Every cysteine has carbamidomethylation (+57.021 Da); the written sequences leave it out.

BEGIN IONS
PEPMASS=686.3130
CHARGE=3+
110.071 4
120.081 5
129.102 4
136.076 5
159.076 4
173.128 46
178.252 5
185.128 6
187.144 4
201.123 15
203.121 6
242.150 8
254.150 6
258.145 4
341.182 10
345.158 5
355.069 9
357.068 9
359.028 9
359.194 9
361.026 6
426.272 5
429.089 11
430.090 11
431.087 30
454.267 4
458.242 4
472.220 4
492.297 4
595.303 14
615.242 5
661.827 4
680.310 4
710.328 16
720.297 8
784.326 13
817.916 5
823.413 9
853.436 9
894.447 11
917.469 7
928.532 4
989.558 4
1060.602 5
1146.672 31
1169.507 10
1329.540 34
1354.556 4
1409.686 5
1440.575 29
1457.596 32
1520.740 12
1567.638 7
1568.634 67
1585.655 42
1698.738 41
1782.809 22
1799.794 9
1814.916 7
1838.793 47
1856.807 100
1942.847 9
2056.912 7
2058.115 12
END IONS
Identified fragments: 110.071 = immonium H; 159.076 = internal GT; 173.128 = a2; 185.128 = y1; 201.123 = b2; 242.150 = internal IQ; 258.145 = b3; 341.182 = b4-H2O; 345.158 = y2; 359.194 = b4; 454.267 = b5-H2O; 458.242 = y3; 595.303 = y4; 680.310 = precursor-H2O+++; 710.328 = y5; 720.297 = y11-H2O++; 784.326 = y12-H2O++; 823.413 = y6; 894.447 = y7; 1169.507 = y9; 1329.540 = y10; 1440.575 = y11-NH3; 1457.596 = y11; 1567.638 = y12-H2O; 1568.634 = y12-NH3; 1585.655 = y12; 1698.738 = y13; 1799.794 = y14; 1838.793 = y15-H2O; 1856.807 = y15; 2056.912 = precursor
Proposed peptide: SLGTIQQCCDAIDHLCR[+10.0083] - 99%
Modifications: a heavy SILAC label on R17 | Elemental formula: C75[13C]6H135N23[15N]4O29S3 | Theoretical neutral mass: 2055.9164 Da | Mass error: +0.4 ppm | Matched intensity: 69% | Bond coverage: 14 of 16 | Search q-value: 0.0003 | Taxon: Homo sapiens | Measured neutral mass: 2055.917 Da | Order taken from the database: S1-L2, C9-D10

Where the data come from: The specimen is from Homo sapiens. The sample: strain: Jurkat T cells with heavy-labelled Raji B cells; material: PD-1-OST affinity-purified complexes from cell lysate; extract: Strep-Tactin affinity purification. Digest: trypsin. Instrument | Orbitrap Fusion Lumos. Multiply charged fragments may be listed at their singly charged m/z, since the data were charge-deconvoluted.